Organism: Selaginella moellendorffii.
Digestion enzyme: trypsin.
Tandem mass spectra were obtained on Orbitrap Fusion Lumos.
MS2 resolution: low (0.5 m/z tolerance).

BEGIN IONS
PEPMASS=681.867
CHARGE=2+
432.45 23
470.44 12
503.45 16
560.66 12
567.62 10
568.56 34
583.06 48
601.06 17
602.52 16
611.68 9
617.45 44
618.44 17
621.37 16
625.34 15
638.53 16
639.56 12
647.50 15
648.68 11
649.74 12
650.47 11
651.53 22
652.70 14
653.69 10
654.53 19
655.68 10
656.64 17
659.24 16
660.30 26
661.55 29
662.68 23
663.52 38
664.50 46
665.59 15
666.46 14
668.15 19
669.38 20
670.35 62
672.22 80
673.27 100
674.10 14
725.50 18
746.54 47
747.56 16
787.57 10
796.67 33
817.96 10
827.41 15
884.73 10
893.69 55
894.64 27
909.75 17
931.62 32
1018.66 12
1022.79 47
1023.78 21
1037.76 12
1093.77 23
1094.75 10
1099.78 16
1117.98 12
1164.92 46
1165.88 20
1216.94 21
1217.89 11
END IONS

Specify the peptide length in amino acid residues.
Residues: 13.

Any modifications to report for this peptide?
No reportable modification.

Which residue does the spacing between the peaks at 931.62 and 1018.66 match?
Observed difference: 87.04. Matching residue: serine (S). Residue mass: 87.03.

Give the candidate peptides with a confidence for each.
  VVAAEFEGQSVVK - 0.99

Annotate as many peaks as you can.
673.27 precursor-H2O++ | 893.69 y8+ | 583.06 y11++ | 1022.79 y9+ | 746.54 y7+ | 1164.92 y11+ | 617.45 y6+ or b6+ | 931.62 b9+ | 894.64 y8+ 13C | 1093.77 y10+ | 432.45 y4+ | 1023.78 y9+ 13C | 1216.94 b12+ | 1165.88 y11+ 13C | 747.56 y7+ 13C | 1099.78 b11-H2O+ | 470.44 b5+ | 560.66 y5+ | 1018.66 b10+ | 1217.89 b12+ 13C | 1094.75 y10+ 13C

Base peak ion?
The ion at m/z 673.27 is precursor-H2O++, corresponding to the whole peptide after loss of water.